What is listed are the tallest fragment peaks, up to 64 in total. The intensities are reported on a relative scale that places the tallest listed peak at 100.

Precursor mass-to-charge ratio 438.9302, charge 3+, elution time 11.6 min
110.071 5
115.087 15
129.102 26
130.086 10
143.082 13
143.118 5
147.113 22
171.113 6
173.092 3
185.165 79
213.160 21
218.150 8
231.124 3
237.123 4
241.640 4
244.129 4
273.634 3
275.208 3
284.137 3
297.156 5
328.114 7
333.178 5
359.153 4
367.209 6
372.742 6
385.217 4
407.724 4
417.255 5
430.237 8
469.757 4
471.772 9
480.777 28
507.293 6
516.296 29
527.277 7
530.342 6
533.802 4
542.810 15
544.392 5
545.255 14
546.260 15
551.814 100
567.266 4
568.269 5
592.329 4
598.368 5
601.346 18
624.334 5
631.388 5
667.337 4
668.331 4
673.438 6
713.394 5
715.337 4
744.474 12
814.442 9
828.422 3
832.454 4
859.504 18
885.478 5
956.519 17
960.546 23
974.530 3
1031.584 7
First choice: LVAATDAERLKK - 99%
Precursor error: +1.6 ppm
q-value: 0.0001
Protein match: Uncharacterized protein (Amuc_1473, B2UL22)
Protein positions: 303-314
Organism: Akkermansia muciniphila
Observed mass: 1313.769 Da
Stretches of unproven order: R9-L10
Matched peaks:
  115.087 int(AA-28)
  129.102 y1-18
  130.086 y1-17
  143.082 int(AA)
  143.118 int(VA-28)
  147.113 y1
  171.113 int(VA)
  173.092 int(AT)
  185.165 a2
  213.160 b2
  244.129 int(AAT)
  275.208 y2
  359.153 int(AATD)
  372.742 y6^2+
  471.772 y8-18^2+
  480.777 y8^2+
  507.293 y9-18^2+
  516.296 y9^2+
  542.810 y10-18^2+
  544.392 y4
  551.814 y10^2+
  601.346 y11^2+
  624.334 b7-18
  673.438 y5
  744.474 y6
  859.504 y7
  960.546 y8
  1031.584 y9

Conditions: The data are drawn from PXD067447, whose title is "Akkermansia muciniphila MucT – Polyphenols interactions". This sample is of Akkermansia muciniphila ATCC BAA-835 origin. Enzymatic digestion was performed using trypsin. Fragment spectra were generated by HCD and measured on Orbitrap Exploris 480.